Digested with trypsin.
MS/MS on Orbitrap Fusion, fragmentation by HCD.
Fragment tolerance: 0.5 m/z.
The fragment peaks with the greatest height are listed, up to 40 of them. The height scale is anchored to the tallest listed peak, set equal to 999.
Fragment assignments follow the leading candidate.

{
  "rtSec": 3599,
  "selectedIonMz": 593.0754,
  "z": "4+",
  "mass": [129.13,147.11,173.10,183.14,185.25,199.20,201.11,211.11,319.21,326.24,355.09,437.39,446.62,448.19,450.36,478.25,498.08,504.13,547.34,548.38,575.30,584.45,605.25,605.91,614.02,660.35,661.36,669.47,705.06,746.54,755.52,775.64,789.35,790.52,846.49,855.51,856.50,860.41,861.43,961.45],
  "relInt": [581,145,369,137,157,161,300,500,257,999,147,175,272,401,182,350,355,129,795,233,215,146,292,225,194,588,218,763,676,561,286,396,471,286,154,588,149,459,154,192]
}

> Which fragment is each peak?
147.11 (y1) | 319.21 (y3) | 448.19 (y4) | 547.34 (y5) | 660.35 (y6) | 789.35 (y7) | 860.41 (y8) | 961.45 (y9) | 575.30 (b5) | 605.25 (b10++) | 669.47 (b11++) | 446.62 (b11+++) | 705.06 (b12++) | 755.52 (b13++) | 504.13 (b13+++) | 855.51 (b15++) | 129.13 (y1-H2O) | 201.11 (y2-NH3) | 746.54 (b13-H2O++) | 846.49 (b15-H2O++) | 548.38 (y5 13C) | 661.36 (y6 13C) | 790.52 (y7 13C) | 861.43 (y8 13C)

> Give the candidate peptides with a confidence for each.
LKAFDHRLIDQATAEIVETAK [99%]

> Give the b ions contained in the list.
b5, b10, b11, b12, b13 and b15.

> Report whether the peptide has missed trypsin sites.
Uncut after K2 and R7; total 2.